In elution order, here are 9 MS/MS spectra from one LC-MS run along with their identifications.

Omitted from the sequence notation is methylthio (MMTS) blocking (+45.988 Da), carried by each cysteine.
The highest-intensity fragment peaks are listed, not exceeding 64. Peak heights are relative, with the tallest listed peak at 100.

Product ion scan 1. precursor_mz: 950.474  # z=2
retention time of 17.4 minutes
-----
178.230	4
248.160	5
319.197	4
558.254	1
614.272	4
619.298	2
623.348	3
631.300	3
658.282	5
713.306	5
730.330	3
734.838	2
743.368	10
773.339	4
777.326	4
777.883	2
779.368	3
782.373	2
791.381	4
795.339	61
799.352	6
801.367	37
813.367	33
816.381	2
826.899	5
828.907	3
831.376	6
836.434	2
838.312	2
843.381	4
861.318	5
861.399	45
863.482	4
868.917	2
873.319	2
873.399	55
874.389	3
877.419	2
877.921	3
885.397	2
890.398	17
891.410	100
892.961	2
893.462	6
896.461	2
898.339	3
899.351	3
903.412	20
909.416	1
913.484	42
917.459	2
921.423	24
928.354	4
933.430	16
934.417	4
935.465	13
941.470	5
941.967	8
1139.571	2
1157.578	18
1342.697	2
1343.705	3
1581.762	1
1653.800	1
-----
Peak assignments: 248.16: y2, 319.20: y3, 836.43: y8, 1157.58: y11, 1342.70: y13, 828.91: y16²⁺, 892.96: y17²⁺, 558.25: b5, 743.37: b7, 734.84: b14²⁺, 1581.76: b15, 791.38: b15²⁺, 826.90: b16²⁺, 877.42: b17²⁺, 1139.57: y11-H2O, 782.37: b15-H2O²⁺, 868.92: b17-NH3²⁺, 941.47: precursor-H2O²⁺, 941.97: precursor-NH3²⁺, 877.92: b17²⁺+i, 1343.71: y13+i
First choice: DKGEQGKPSHSETSLATK (0.90)
Source protein: Nuclear speckle splicing regulatory protein 1 (Nsrp1, Q5NCR9)

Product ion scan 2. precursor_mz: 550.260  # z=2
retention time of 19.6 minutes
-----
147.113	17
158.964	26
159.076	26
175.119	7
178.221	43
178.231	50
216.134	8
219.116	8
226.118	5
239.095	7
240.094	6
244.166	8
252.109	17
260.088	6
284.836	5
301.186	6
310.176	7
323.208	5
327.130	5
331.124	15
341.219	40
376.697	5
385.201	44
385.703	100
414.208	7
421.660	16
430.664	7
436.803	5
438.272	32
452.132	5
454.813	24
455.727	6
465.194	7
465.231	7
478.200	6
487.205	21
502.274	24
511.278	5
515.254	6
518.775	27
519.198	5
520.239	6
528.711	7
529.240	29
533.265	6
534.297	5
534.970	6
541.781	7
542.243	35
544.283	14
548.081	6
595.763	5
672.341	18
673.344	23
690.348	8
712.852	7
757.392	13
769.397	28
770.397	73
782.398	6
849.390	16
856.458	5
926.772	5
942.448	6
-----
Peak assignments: 175.12: y1, 544.28: y6, 672.34: y8, 769.40: y9, 385.20: y9²⁺, 159.08: b2, 331.12: b4
First choice: ASGDPGAGGASPR (0.90)
Source protein: Putative RNA-binding protein 15B (Rbm15b, Q6PHZ5)

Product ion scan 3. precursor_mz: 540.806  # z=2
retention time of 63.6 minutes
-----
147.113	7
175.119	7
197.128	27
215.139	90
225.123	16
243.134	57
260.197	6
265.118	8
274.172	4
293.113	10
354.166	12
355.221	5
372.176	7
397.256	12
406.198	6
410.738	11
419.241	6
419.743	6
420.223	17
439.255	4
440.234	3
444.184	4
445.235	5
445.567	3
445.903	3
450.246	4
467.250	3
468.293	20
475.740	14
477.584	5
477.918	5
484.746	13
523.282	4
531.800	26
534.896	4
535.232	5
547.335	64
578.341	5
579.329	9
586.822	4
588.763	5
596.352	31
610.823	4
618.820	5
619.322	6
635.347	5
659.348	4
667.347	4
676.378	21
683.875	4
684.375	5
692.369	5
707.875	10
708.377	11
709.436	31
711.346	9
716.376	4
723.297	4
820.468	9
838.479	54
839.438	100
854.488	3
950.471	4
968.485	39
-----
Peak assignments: 147.11: y1, 260.20: y2, 397.26: y3, 468.29: y4, 596.35: y5, 709.44: y6, 355.22: y6²⁺, 838.48: y7, 419.74: y7²⁺, 243.13: b2, 372.18: b3, 579.33: y5-NH3, 820.47: y7-H2O, 410.74: y7-H2O²⁺, 225.12: b2-H2O, 354.17: b3-H2O, 467.25: b4-H2O, 215.14: a2, 531.80: precursor-H2O²⁺, 450.25: IQAH internal
First choice: EIEIQAHLK (0.99)
Source protein: Aurora kinase B (Aurkb, O70126)
Apparently also in the isolation window: IEYEPFRK [z=2] - 406.20: b3, 547.34: y4, 676.38: y5, 839.44: y6, 968.49: y7

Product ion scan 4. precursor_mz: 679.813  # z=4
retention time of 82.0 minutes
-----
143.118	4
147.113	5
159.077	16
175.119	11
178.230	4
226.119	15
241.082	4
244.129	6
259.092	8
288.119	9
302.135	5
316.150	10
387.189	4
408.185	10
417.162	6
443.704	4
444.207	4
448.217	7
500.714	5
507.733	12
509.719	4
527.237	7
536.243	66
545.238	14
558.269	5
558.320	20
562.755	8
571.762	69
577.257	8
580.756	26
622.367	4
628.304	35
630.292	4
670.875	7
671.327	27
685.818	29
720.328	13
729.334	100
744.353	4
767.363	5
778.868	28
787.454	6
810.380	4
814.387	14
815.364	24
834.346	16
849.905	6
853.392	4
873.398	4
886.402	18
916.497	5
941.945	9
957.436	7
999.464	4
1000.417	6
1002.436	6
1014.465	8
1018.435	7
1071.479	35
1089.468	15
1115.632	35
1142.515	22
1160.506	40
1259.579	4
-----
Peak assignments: 175.12: y1, 448.22: y4, 577.26: y5, 815.36: y7, 408.19: y7²⁺, 886.40: y8, 443.70: y8²⁺, 957.44: y9, 1014.47: y10, 507.73: y10²⁺, 1071.48: y11, 536.24: y11²⁺, 1142.52: y12, 571.76: y12²⁺, 628.30: y13²⁺, 685.82: y14²⁺, 729.33: y15²⁺, 778.87: y16²⁺, 814.39: y17²⁺, 849.91: y18²⁺, 941.95: y20²⁺, 999.46: y21²⁺, 767.36: y24³⁺, 810.38: y25³⁺, 853.39: y26³⁺, 159.08: b2, 288.12: b3, 417.16: b4, 834.35: b8, 1018.44: b10, 509.72: b10²⁺, 1089.47: b11, 545.24: b11²⁺, 1160.51: b12, 580.76: b12²⁺, 1259.58: b13, 630.29: b13²⁺, 527.24: y11-H2O²⁺, 562.76: y12-H2O²⁺, 720.33: y15-H2O²⁺, 1000.42: b10-H2O, 500.71: b10-H2O²⁺, 241.08: EE-H2O internal, 244.13: KD internal, 259.09: EE internal, 302.14: VSD internal, 316.15: SDL internal, 387.19: SDLA internal, 444.21: y8²⁺+i
First choice: SAEESSKDPSAAVSDLAGGAAHTESADR (0.99)
Source protein: Protein ELYS (Ahctf1, Q8CJF7)

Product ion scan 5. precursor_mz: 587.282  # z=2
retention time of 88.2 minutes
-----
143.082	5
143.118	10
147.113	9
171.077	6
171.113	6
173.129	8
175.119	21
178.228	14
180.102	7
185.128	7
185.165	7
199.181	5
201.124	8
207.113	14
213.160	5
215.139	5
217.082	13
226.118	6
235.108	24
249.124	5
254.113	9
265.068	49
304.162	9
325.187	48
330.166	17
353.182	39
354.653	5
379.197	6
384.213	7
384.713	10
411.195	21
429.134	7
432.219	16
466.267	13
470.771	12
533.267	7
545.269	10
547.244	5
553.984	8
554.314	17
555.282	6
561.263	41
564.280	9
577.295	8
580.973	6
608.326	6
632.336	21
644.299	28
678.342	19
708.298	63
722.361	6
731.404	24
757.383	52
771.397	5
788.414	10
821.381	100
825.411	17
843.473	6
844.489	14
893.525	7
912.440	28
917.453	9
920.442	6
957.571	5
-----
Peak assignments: 175.12: y1, 304.16: y2, 432.22: y3, 561.26: y4, 708.30: y5, 354.65: y5²⁺, 821.38: y6, 411.20: y6²⁺, 920.44: y7, 254.11: b3, 353.18: b4, 466.27: b5, 644.30: y5-CH4SO, 757.38: y6-CH4SO, 379.20: y6-CH4SO²⁺, 678.34: b7-CH4SO, 226.12: a3, 325.19: a4, 555.28: precursor-CH4SO²⁺
First choice: (-17.03)-QAAVLM(+15.99)EQER (0.99)
Source protein: Splicing factor 3B subunit 2 (Sf3b2, Q3UJB0)

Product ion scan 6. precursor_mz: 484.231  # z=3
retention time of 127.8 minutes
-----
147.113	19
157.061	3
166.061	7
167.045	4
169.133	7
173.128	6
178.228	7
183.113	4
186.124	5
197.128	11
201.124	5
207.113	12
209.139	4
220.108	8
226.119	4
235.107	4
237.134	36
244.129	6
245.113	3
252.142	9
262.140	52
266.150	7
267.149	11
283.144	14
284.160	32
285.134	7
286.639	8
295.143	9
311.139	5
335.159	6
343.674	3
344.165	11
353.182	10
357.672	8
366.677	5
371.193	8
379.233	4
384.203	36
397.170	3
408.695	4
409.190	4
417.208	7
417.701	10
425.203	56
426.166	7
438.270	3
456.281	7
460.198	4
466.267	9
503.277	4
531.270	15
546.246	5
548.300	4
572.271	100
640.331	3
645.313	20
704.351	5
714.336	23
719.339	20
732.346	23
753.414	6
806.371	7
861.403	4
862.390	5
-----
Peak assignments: 147.11: y1, 262.14: y2, 425.20: y3, 572.27: y4, 286.64: y4²⁺, 719.34: y5, 806.37: y6, 237.13: b2, 384.20: b3, 531.27: b4, 645.31: b5, 732.35: b6, 366.68: b6²⁺, 244.13: y2-H2O, 245.11: y2-NH3, 714.34: b6-H2O, 357.67: b6-H2O²⁺, 861.40: b7-H2O, 862.39: b7-NH3, 209.14: a2, 503.28: a4, 704.35: a6, 207.11: SF-CO internal, 235.11: SF internal, 267.15: FF-CO internal, 283.14: FY-CO internal, 285.13: HF internal, 295.14: FF internal, 311.14: FY internal, 409.19: FFN internal, 426.17: FYD internal, 546.25: HFFN internal
First choice: VHFFNSFFYDK (0.99)
Source protein: Sentrin-specific protease 3 (Senp3, Q9EP97)

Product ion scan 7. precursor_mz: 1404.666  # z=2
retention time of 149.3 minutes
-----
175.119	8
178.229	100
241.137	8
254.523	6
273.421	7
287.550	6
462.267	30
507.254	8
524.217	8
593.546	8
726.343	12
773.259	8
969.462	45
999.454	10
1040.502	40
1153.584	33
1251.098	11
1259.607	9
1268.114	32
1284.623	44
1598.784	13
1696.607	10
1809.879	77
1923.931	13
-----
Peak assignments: 175.12: y1, 462.27: y4, 969.46: y9, 1040.50: y10, 1153.58: y11, 1284.62: y12, 1598.78: y15, 1809.88: y17, 1923.93: y18, 1268.11: y25²⁺, 999.45: b10, 1259.61: y25-NH3²⁺
First choice: WSPTGPATSNPNSNIMLASASFDSTVR (0.90)
Source protein: F-box-like/WD repeat-containing protein TBL1X (Tbl1x, Q9QXE7)

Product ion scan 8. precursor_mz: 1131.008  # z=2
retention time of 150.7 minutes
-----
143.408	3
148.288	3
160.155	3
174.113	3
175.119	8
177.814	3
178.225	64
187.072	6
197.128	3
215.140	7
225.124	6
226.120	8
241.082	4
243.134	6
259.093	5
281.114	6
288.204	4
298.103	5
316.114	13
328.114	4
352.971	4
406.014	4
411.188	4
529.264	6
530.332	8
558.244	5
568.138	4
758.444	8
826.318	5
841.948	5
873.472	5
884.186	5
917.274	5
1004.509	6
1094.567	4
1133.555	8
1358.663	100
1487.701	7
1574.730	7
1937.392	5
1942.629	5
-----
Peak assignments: 175.12: y1, 288.20: y2, 530.33: y4, 758.44: y6, 873.47: y7, 1004.51: y8, 1133.56: y9, 1358.66: y11, 1487.70: y12, 1574.73: y13, 243.13: b2, 558.24: b5, 225.12: b2-H2O, 411.19: b4-H2O, 215.14: a2, 187.07: EG internal, 226.12: PQ internal, 241.08: EE-H2O internal, 259.09: EE internal, 298.10: EGE-H2O internal, 316.11: EGE internal
First choice: EIEGEESEPQEMDIDEILR (0.99)
Source protein: Chromodomain-helicase-DNA-binding protein 2 (Chd2, E9PZM4)

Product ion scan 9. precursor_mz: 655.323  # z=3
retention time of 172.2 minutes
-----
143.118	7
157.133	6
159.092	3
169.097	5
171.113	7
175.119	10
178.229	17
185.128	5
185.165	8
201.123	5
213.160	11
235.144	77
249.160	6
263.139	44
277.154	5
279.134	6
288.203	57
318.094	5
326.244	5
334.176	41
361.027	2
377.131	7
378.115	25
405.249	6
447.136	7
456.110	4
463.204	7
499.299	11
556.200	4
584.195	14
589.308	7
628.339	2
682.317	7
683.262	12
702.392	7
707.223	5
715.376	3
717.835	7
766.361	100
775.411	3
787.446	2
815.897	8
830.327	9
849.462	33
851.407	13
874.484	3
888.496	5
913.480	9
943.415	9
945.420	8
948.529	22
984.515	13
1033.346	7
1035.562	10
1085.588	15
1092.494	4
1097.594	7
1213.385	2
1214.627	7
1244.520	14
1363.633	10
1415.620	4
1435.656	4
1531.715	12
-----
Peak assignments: 175.12: y1, 288.20: y2, 589.31: y4, 702.39: y5, 849.46: y6, 948.53: y7, 1085.59: y8, 1214.63: y9, 1363.63: y10, 682.32: y10²⁺, 717.84: y11²⁺, 1531.72: y12, 766.36: y12²⁺, 815.90: y13²⁺, 851.41: y14²⁺, 263.14: b2, 334.18: b3, 235.14: a2, 143.12: VA-CO internal, 169.10: PA internal, 171.11: VA internal, 318.09: PAC internal, 447.14: PACE internal, 584.20: PACEH internal, 683.26: PACEHV internal, 159.09: imm(W)
First choice: YVAVPACEHVFIWDLR (0.99)
Source protein: WD repeat-containing protein 3 (Wdr3, Q8BHB4)

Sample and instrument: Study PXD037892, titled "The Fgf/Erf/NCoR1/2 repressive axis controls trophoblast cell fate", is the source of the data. The biological source of the sample is Mus musculus. Conditions of this sample: strain: TSGFP trophoblast stem cell line; material: trophoblast stem cells; genotype: Tbl1x-3xFlag overexpression; treatment: PD0325901; dose: 3 µM; extract: anti-FLAG co-immunoprecipitation of nuclear extract, on-bead digest; method: Orbitrap Fusion Lumos. Proteins were digested with trypsin. Fragmentation technique: HCD.